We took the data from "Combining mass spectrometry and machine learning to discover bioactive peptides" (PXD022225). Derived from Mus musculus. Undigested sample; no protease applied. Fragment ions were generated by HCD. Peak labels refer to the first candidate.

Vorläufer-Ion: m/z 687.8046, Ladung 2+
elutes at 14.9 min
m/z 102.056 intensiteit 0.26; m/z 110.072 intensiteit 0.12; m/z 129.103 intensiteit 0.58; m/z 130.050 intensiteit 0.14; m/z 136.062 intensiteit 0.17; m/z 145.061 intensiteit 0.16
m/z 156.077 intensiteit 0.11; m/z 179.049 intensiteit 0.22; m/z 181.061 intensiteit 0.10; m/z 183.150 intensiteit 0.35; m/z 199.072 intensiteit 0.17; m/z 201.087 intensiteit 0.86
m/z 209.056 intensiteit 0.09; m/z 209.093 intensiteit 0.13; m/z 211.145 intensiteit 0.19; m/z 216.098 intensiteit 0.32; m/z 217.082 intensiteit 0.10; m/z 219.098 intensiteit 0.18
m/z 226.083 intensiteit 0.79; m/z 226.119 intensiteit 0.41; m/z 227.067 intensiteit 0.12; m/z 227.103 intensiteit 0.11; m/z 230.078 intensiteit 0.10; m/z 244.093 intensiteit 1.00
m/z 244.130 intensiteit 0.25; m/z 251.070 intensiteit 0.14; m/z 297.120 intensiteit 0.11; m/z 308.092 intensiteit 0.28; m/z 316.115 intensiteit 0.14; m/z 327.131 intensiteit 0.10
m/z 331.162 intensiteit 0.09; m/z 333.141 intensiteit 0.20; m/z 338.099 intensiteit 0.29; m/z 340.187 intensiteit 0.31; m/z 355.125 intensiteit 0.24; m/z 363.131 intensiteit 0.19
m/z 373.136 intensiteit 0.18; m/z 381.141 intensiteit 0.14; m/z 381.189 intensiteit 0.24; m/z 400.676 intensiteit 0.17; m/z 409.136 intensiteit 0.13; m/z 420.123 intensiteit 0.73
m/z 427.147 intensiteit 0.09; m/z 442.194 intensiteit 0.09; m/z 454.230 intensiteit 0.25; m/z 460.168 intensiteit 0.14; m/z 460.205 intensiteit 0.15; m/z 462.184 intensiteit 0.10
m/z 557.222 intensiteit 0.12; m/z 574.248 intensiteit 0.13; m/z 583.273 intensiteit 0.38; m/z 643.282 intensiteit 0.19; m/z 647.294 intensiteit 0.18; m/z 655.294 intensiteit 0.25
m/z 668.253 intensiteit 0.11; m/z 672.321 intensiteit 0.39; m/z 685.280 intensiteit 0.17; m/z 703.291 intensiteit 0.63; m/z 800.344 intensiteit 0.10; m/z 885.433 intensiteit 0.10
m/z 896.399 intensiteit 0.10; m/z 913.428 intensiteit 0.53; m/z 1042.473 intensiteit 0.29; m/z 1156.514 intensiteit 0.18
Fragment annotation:
- 219.098: y2 +EA
- 333.141: y3 +N
- 462.184: y4 +E
- 672.321: y6 +PI
- 244.130: b2 +DK
- 331.162: b3 +S
- 460.205: b4 +E
- 574.248: b5 +N
- 703.291: b6 +E
- 800.344: b7 +P
- 400.676: b7++
- 913.428: b8 +I
- 1042.473: b9 +E
- 1156.514: b10 +N
- 643.282: b11++ +E
- 201.087: y2-H2O
- 316.115: y3-NH3
- 655.294: y6-NH3
- 226.119: b2-H2O
- 227.103: b2-NH3
- 442.194: b4-H2O
- 557.222: b5-NH3
- 685.280: b6-H2O
- 896.399: b8-NH3
- 885.433: a8
- 340.187: int. EPI
- 355.125: int. ENE-H2O
- 373.136: int. ENE
- 454.230: int. NEPI
- 460.168: int. SENE
- 583.273: int. PIENE
- 102.056: Imm-E
ID: DKSENEPIENEA
Probability correct: 99%
Lower-ranked matches: none
Elemental formula: C55H87N15O26 | Residues the ladder does not order: D1-K2